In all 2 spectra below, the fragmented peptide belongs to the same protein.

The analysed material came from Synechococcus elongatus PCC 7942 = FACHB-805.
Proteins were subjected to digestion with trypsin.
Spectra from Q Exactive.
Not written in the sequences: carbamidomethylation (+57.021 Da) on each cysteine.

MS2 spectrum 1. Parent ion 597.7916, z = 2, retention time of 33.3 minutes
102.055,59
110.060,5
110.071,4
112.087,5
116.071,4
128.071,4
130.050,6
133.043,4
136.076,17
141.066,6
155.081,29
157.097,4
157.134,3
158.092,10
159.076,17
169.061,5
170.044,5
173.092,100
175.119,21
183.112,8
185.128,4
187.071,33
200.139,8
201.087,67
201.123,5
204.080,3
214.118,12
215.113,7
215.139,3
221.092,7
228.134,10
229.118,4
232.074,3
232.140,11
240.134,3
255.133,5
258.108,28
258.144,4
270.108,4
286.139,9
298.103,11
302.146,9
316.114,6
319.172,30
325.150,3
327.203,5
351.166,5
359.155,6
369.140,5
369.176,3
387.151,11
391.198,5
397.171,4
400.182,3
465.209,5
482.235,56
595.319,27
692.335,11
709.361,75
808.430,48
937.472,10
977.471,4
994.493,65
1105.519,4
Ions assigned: 102.055 imm E, 112.087 imm R-NH3, 136.076 imm Y, 158.092 y1-NH3, 159.076 internal EG-CO, 169.061 internal EG-H2O, 173.092 a2, 175.119 y1, 187.071 internal EG, 200.139 internal NL-CO, 201.087 b2, 201.123 internal EV-CO, 214.118 internal VN, 215.113 y2-NH3, 228.134 internal NL, 229.118 internal EV, 232.140 y2, 258.108 b3, 286.139 internal GEV, 298.103 internal EGE-H2O, 302.146 y3-NH3, 316.114 internal EGE, 319.172 y3, 327.203 internal VNL, 359.155 a4, 369.140 b4-H2O, 387.151 b4, 391.198 internal NLY, 400.182 internal GEVN, 465.209 y4-NH3, 482.235 y4, 595.319 y5, 692.335 y6-NH3, 709.361 y6, 808.430 y7, 937.472 y8, 977.471 y9-NH3, 994.493 y9, 1105.519 y10-H2O
Proposed sequence: AEGEVNLYSGR
ID confidence: 99%

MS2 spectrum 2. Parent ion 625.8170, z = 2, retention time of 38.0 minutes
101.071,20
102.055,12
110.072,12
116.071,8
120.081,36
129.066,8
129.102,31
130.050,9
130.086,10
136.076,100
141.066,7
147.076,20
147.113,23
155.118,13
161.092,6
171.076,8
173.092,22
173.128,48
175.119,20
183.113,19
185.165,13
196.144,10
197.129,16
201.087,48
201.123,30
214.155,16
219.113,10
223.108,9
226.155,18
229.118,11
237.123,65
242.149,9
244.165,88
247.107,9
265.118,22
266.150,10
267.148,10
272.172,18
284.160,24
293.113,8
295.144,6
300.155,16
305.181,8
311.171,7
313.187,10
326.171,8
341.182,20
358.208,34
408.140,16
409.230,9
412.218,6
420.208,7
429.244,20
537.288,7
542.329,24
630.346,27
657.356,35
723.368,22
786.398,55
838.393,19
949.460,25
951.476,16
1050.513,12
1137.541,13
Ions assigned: 102.055 imm E, 129.102 y1-H2O, 130.086 y1-NH3, 136.076 imm Y, 147.113 y1, 173.128 a2, 183.113 b2-H2O, 201.123 b2, 226.155 y2-H2O, 229.118 internal DL, 237.123 internal TY-CO, 244.165 y2, 247.107 internal TY-H2O, 265.118 internal TY, 284.160 b3-H2O, 293.113 internal YE, 300.155 internal DLA, 341.182 y3-NH3, 358.208 y3, 408.140 internal YED, 412.218 y4-NH3, 429.244 y4, 542.329 y5, 657.356 y6, 786.398 y7, 949.460 y8, 1050.513 y9, 1137.541 y10
Proposed sequence: LSTYEDLANPK
ID confidence: 99%

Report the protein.
Iron deficiency-induced protein A (idiA, Q31L64).

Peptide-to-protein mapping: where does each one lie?
AEGEVNLYSGR (37-47), LSTYEDLANPK (158-168).

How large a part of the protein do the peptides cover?
6% of the protein: 22 of 357 residues.